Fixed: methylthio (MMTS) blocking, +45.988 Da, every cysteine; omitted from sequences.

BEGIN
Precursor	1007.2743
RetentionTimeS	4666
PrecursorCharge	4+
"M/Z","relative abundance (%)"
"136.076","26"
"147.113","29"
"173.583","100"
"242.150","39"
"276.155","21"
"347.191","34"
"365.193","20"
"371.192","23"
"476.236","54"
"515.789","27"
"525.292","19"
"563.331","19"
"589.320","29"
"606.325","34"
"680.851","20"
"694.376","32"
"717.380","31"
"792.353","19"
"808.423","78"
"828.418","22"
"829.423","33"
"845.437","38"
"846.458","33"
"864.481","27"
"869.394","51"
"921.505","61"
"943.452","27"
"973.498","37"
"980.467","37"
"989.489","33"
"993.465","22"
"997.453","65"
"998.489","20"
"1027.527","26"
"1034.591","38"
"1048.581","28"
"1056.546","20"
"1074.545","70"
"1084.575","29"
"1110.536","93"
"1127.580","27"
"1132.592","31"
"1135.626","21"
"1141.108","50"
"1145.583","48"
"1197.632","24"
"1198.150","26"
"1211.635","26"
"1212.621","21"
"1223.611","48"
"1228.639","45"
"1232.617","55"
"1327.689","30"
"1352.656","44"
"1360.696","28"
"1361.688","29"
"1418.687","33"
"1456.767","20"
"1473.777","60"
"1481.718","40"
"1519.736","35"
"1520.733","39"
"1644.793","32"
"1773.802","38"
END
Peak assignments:
136.076  immonium Y
147.113  y1
242.150  internal QI
276.155  y2
347.191  y3
365.193  b3
371.192  internal QIE
476.236  y4
525.292  b10-NH3^2+
563.331  b5
589.320  y5
606.325  b11-H2O^2+
680.851  b12^2+
694.376  internal PKPEEI
717.380  y6
828.418  y7-NH3
845.437  y7
973.498  y8
1027.527  b18^2+
1048.581  b10-H2O
1056.546  y9-H2O
1074.545  y9
1127.580  y10-H2O
1132.592  b20-NH3^2+
1141.108  b20^2+
1145.583  y10
1197.632  b21^2+
1211.635  b11-H2O
1212.621  b11-NH3
1228.639  y22^2+
1232.617  y11
1360.696  b12
1361.688  b12 iso1
1418.687  y13
1456.767  b13-NH3
1473.777  b13
1519.736  y14
1520.733  y14 iso1
Top candidate: QVHVVSTLTTYMIPKPEEINLLTGESATQQQIEAEK
Probability correct: 99%
Runners-up: n/a
Elemental formula: C176H289N45O60S | Mass error: +0.3 ppm | Matched intensity: 54% | Bonds covered: 21 of 35 | Protein: Lipid scramblase CLPTM1L (Clptm1l, Q8BXA5) | Species: Mus musculus | Measured neutral mass: 4025.068 Da | Order taken from the database: Q1-H3, S6-M12, K15-E18, I19-N20, G24-E25

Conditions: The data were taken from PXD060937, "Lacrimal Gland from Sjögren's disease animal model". This one is from Mus musculus. Lacrimal glands lysed in 8 M urea buffer, sonicated; 200 µg protein digested with trypsin/Lys-C on S-Trap; nanoLC (C18, 120 min gradient) on Orbitrap Fusion, DDA top-20 HCD, label-free quantitation. The sample: material: lacrimal gland; strain: BALB/c; health: healthy control; time: 38 weeks of age; extract: urea lysate, S-Trap tryptic digest. Digestion was done with trypsin. The mass spectrometer used was Orbitrap Fusion ETD, with HCD as the fragmentation method.